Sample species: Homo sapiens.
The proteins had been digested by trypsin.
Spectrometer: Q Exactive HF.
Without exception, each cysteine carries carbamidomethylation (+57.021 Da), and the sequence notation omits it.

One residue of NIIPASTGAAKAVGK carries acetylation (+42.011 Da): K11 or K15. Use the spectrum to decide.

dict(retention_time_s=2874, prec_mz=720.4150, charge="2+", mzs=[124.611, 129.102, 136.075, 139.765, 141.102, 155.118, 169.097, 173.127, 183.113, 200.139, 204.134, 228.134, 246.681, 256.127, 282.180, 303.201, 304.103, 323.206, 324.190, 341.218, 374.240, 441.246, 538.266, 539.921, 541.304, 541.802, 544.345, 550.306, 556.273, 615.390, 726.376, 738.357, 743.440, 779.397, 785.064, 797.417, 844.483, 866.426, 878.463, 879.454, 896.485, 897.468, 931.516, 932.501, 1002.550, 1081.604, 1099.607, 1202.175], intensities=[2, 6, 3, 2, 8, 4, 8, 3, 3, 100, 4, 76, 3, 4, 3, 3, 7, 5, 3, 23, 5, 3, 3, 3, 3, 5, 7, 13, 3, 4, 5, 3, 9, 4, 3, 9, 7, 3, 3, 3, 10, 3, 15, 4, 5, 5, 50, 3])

The evidence from y2 at 204.134, y3 at 303.201 and y4 at 374.240 fits K11 and not K15. Modification site K11, peptide NIIPASTGAAK[Acetyl]AVGK.

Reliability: 99%
Annotation: 129.102 y1-H2O, 141.102 internal PA-CO, 169.097 internal PA, 200.139 a2, 204.134 y2, 228.134 b2, 256.127 internal PAS, 282.180 internal IPA, 303.201 y3, 323.206 b3-H2O, 324.190 b3-NH3, 341.218 b3, 374.240 y4, 541.304 y12-H2O^2+, 541.802 y12-NH3^2+, 544.345 y5, 550.306 y12^2+, 615.390 y6, 743.440 y8, 844.483 y9, 878.463 b10-H2O, 879.454 b10-NH3, 896.485 b10, 931.516 y10, 1002.550 y11, 1081.604 y12-H2O, 1099.607 y12